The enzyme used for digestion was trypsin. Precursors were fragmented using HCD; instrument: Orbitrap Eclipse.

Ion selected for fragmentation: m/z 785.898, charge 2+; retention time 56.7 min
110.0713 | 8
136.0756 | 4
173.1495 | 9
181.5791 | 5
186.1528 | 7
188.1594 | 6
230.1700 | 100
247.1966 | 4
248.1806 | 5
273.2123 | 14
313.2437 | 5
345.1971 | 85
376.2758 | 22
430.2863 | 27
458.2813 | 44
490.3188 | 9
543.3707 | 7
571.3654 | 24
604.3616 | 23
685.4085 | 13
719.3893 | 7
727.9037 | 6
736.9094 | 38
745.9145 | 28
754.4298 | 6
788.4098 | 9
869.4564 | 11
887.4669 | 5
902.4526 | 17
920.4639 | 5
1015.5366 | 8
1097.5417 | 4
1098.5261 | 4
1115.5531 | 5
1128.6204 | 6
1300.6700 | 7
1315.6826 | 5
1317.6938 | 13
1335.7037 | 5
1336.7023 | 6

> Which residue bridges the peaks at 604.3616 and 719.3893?
The spacing comes out at 115.0277. That corresponds to aspartate (D), residue mass 115.0269.

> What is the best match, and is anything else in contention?
(tmt)-DIINS(ph)DNNK(tmt) (confidence 99%)

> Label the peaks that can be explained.
intact tag	230.1700
b1	345.1971
y1	376.2758
a2	430.2863
b2	458.2813
y2	490.3188
a3	543.3707
b3	571.3654
y3	604.3616
b4	685.4085
y4	719.3893
prec-H3PO4²⁺	736.9094
b5-H3PO4	754.4298
y5-H3PO4	788.4098
b6-H3PO4	869.4564
y6-H3PO4	902.4526
y7-H3PO4	1015.5366
b8-H3PO4	1097.5417
y8-H3PO4	1128.6204

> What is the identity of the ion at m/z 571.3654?
For m/z 571.3654, the assignment is b3: the first 3 residues (DII), charge 1+.